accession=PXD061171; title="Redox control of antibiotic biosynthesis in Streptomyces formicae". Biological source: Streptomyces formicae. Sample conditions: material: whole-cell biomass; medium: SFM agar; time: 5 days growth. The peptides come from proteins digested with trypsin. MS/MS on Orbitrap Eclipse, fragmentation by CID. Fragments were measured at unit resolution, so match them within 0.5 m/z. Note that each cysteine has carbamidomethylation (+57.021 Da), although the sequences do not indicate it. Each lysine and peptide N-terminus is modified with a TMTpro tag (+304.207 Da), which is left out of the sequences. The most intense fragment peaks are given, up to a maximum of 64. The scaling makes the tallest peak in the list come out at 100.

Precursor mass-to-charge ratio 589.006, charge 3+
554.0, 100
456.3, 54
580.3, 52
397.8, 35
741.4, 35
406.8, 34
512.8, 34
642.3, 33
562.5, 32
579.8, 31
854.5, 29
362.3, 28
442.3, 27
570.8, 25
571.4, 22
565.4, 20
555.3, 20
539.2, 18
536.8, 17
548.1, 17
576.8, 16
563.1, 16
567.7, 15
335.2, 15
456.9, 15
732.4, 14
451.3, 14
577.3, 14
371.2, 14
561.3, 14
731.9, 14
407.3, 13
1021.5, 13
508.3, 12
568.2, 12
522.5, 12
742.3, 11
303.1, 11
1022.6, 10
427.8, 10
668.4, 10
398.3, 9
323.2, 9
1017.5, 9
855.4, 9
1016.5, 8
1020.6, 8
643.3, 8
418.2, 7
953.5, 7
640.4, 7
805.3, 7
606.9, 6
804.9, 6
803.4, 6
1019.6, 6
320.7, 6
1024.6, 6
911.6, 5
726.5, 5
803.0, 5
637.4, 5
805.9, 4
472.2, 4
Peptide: HVVTAVLVSHDGAR, probability 90%; else HVVTAVIVSHDGAR, probability 5%
The sequence fits with Ile and with Leu.
Elemental formula: C71[13C]7H130N22[15N]2O22; Calculated monoisotopic mass: 1763.9967 Da; Explained intensity: 40%; Bond coverage: 9 of 13; Order not fixed by the main ion series: T4-A5, G12-R14
Fragment ions under the best match: {"303.1": "y3", "320.7": "b3(2+)", "362.3": "y7-H2O(2+) or b4-H2O(2+)", "371.2": "y7(2+) or b4(2+)", "406.8": "b5(2+)", "418.2": "y4", "427.8": "y8(2+)", "442.3": "b1", "456.3": "b6(2+)", "512.8": "y10(2+) or b7(2+)", "555.3": "y5", "562.5": "b8(2+)", "640.4": "b3", "642.3": "y6", "643.3": "y6 isotope", "731.9": "b11(2+)", "741.4": "y7", "742.3": "y7 isotope", "854.5": "y8", "855.4": "y8 isotope", "911.6": "b6", "953.5": "y9"}